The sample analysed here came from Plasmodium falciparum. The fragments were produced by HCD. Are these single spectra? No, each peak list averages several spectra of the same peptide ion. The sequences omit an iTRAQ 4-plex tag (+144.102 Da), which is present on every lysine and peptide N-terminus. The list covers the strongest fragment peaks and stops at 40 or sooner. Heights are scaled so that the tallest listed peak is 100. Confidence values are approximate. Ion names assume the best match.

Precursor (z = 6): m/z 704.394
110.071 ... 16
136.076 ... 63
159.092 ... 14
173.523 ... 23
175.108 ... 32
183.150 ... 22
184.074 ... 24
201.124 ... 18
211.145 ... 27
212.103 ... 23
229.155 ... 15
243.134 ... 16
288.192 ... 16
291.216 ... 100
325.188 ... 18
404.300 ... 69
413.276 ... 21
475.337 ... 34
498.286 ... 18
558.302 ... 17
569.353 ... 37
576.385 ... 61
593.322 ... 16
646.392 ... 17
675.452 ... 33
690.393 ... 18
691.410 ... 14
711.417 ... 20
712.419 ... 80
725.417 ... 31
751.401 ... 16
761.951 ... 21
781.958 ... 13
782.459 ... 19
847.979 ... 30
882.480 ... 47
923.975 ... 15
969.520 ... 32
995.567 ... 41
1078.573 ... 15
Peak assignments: y1 291.22, y2 404.30, y3 475.34, y4 576.39, y5 675.45, b6^2+ 569.35, b9^2+ 712.42, b10^2+ 761.95, b12^2+ 847.98, b15^2+ 969.52, b17^2+ 1078.57, b8-18^2+ 646.39, b11-17^2+ 781.96, internal VT 201.12, internal PN 212.10, internal PNI 325.19, immonium Y 136.08, b11-17^2+ isotope 782.46
Likeliest peptide: KKYGIDATNVGDEGGFAPNILNANEALDLLVTAIK - very likely
PTMs: only the fixed ones | Elemental formula: C178[13C]12H310N46[15N]4O57 | Calculated monoisotopic mass: 4220.3180 Da | Explained intensity: 59% | Protein match: Enolase (ENO, Q8IJN7) | Residues whose order the peaks leave open: K1-D6, A7-N9, G11-D12, E13-G15, F16-A17, P18-L30